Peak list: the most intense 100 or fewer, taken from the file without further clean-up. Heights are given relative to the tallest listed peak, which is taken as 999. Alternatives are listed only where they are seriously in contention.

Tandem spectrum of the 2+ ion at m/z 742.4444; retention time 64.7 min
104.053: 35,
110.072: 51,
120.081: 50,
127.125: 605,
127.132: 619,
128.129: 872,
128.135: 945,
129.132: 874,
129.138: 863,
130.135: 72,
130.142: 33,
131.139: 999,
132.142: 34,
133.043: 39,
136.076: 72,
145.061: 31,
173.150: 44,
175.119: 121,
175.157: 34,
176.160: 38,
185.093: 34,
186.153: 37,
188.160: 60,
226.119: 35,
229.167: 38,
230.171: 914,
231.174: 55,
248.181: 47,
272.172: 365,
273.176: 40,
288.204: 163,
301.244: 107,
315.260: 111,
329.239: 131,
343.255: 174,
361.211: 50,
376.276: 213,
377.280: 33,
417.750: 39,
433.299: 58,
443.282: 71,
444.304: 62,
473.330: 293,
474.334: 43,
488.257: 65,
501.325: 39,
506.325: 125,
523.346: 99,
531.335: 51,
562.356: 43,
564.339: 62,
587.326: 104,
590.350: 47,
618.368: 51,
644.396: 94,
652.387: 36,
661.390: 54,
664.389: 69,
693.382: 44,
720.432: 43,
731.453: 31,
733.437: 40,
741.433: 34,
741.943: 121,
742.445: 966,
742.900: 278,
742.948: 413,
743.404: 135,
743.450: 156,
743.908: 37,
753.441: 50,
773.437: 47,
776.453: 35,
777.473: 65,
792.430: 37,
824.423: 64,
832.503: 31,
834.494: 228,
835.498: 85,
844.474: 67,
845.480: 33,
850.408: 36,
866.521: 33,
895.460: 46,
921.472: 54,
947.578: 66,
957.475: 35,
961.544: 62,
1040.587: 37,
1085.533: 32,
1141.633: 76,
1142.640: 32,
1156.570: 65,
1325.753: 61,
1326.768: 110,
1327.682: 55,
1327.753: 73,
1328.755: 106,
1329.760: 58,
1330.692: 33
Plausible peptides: {"(+229.16)-LTSSLTEFK(+229.16)": "very high, 99%"}
PTMs: a TMT 6/10/11-plex tag on the N-terminus and a TMT 6/10/11-plex tag on K9
Molecular formula: C62[13C]8H116N12[15N]2O20
Precursor mass error: +2.9 ppm
Matched intensity: 66%
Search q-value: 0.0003
Source protein: Collagen type VI alpha 1 chain (COL6A1, A0A669E637)
Protein's organism: Oreochromis niloticus
Precursor neutral mass: 1482.874 Da
Order taken from the database: none
Explained peaks: 120.081 [imm. F] | 127.125 [reporter ion] | 127.132 [reporter ion] | 128.129 [reporter ion] | 128.135 [reporter ion] | 129.132 [reporter ion] | 129.138 [reporter ion] | 130.135 [reporter ion] | 130.142 [reporter ion] | 131.139 [reporter ion] | 132.142 [reporter ion isotope] | 230.171 [cleaved tag] | 231.174 [cleaved tag isotope] | 315.260 [a_1] | 343.255 [b_1] | 376.276 [y_1] | 377.280 [y_1 isotope] | 444.304 [b_2] | 523.346 [y_2] | 531.335 [b_3] | 618.368 [b_4] | 652.387 [y_3] | 731.453 [b_5] | 733.437 [prec-H2O++] | 742.445 [prec++] | 742.948 [prec++ isotope] | 743.450 [prec++ 2nd isotope] | 753.441 [y_4] | 832.503 [b_6] | 866.521 [y_5] | 961.544 [b_7] | 1040.587 [y_7] | 1141.633 [y_8] | 1142.640 [y_8 isotope]
Another precursor seems to contribute: (+229.16)-VNFAMEMGK(+229.16), charge 2, m/z 742.90; its peaks: 433.299 [y_2] | 443.282 [b_2] | 564.339 [y_3] | 590.350 [b_3] | 661.390 [b_4] | 693.382 [y_4] | 792.430 [b_5] | 824.423 [y_5] | 895.460 [y_6] | 921.472 [b_6] | 1156.570 [y_8]

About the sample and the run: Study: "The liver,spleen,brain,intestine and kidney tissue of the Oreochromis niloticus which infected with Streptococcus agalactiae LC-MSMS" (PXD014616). Species of origin: Oreochromis niloticus niloticus. Recorded for this sample: fraction: 5. Digestion protease: trypsin. The instrument was Q Exactive, and the fragmentation method was HCD.